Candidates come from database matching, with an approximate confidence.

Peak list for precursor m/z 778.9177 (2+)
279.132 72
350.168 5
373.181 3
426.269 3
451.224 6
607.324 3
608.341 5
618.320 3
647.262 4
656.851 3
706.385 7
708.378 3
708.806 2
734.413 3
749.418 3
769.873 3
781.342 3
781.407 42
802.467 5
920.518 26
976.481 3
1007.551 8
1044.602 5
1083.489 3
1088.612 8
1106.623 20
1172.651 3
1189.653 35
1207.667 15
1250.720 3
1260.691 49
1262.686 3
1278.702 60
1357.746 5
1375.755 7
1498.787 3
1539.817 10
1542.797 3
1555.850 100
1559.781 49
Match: VLQEHVK[+86.0368]SVTAPY
Confidence: 0.90
Intensity explained: 55%
Backbone bonds with an ion: 8 of 12
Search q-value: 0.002
Source protein: Acyl-coenzyme A synthetase ACSM2, mitochondrial (Acsm2, Q8K0L3)
Termini: one end was not made by the enzyme
Order taken from the database: V1-H5
Fragment matches:
y2	279.132
y3	350.168
y4	451.224
b5	607.324
b6	706.385
b7	920.518
b8	1007.551
b9-H2O	1088.612
b9	1106.623
b10-H2O	1189.653
b10	1207.667
b11-H2O	1260.691
b11	1278.702
b12-H2O	1357.746
b12	1375.755

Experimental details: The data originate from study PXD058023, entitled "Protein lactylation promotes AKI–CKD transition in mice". Derived from Mus musculus. The sample: material: kidney. enzyme=trypsin. Spectra were acquired on timsTOF Pro. Note that fragments of known charge are reported as if singly charged.